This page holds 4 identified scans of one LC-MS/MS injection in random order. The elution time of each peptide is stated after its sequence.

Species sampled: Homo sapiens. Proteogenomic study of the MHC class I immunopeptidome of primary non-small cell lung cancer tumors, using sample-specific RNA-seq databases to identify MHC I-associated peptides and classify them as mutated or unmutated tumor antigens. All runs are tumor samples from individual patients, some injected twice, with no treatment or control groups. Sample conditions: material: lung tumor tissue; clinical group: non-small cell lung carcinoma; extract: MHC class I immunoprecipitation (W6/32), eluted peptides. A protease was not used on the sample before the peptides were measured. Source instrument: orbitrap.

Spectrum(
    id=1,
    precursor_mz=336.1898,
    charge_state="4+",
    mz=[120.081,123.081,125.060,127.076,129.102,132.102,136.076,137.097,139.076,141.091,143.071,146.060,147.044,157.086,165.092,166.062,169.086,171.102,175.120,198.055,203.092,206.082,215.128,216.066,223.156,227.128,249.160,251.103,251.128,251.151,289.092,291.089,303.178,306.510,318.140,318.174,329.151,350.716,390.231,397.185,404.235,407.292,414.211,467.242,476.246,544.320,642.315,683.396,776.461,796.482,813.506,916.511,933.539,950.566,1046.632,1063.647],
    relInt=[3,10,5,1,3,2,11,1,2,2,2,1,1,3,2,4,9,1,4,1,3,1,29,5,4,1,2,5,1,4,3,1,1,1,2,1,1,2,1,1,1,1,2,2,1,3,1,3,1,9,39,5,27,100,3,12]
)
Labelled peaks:
175.120: y1 +R
303.178: y2 +Q
544.320: y4 +IQ
350.716: y5(2+) +R
813.506: y6 +I
950.566: y7 +H
1063.647: y8 +I
414.211: y3-NH3
683.396: y5-NH3
796.482: y6-NH3
933.539: y7-NH3
1046.632: y8-NH3
251.103: a2
223.156: int IH-CO
251.151: int IH
136.076: imm. Y
Assignment: DYIHIRIQQR
How sure: 99%
Eluted at 63.3 min

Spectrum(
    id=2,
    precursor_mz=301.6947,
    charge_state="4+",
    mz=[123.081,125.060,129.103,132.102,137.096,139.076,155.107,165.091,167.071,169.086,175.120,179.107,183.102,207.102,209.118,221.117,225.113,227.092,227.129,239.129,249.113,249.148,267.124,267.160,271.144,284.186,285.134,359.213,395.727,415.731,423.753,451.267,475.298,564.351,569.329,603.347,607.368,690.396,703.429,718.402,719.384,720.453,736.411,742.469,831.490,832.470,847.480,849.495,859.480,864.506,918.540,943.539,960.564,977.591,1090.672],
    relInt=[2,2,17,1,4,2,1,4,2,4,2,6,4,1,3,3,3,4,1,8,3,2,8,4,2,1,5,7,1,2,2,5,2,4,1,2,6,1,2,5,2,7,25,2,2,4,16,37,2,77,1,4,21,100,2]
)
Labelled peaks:
132.102: y1 +L
451.267: y3 +YR
564.351: y4 +I
720.453: y5 +R
849.495: y6 +E
977.591: y7 +K
1090.672: y8 +L
703.429: y5-NH3
831.490: y6-H2O
832.470: y6-NH3
960.564: y7-NH3
Assignment: ILKERIYRL
How sure: 98%
Eluted at 65.2 min

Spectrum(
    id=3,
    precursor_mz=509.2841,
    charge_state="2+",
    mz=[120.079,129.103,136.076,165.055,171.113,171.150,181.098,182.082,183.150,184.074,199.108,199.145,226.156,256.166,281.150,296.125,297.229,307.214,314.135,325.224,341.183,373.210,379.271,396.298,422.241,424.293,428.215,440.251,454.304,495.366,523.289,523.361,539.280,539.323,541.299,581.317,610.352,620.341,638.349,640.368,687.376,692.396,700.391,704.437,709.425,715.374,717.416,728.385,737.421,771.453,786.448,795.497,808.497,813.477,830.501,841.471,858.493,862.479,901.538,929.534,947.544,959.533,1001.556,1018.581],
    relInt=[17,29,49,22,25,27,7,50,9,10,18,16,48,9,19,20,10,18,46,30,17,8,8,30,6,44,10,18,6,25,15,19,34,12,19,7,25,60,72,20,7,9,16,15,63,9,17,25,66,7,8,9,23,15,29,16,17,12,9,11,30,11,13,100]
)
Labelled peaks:
182.082: y1 +Y
281.150: y2 +V
704.437: y6
199.108: b2 +PT
314.135: b3 +D
539.280: b5 +PK
638.349: b6 +V
737.421: b7 +V
181.098: b2-H2O
296.125: b3-H2O
620.341: b6-H2O
171.113: a2
709.425: a7
325.224: int PKV
341.183: int DPK
424.293: int PKVV
440.251: int DPKV
523.361: int PKVVV
136.076: imm. Y
Assignment: PTDPKVVVY
How sure: 99%
Eluted at 56.3 min

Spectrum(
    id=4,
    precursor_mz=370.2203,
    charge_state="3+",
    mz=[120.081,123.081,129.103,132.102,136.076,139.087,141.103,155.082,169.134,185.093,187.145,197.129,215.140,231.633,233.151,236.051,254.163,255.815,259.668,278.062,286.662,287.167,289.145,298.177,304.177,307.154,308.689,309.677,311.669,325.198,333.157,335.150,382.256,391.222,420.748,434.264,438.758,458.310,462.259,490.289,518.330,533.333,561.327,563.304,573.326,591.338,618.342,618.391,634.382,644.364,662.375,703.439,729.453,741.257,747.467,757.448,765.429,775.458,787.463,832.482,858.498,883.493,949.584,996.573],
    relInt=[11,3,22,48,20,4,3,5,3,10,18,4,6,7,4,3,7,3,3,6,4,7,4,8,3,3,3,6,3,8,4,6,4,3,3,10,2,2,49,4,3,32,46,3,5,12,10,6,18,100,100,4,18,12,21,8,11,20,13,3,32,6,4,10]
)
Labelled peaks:
132.102: y1 +L
233.151: y2 +T
325.198: b3 +APR
462.259: b4 +H
231.633: b4(2+)
561.327: b5 +V
662.375: b6 +T
775.458: b7 +L
438.758: b8(2+) +T
215.140: y2-H2O
644.364: b6-H2O
757.448: b7-H2O
858.498: b8-H2O
141.103: a2
434.264: a4
533.333: a5
634.382: a6
747.467: a7
254.163: int PR
391.222: int PRH
490.289: int PRHV
591.338: int PRHVT
Assignment: APRHVTLTTL
How sure: 99%
Eluted at 66.2 min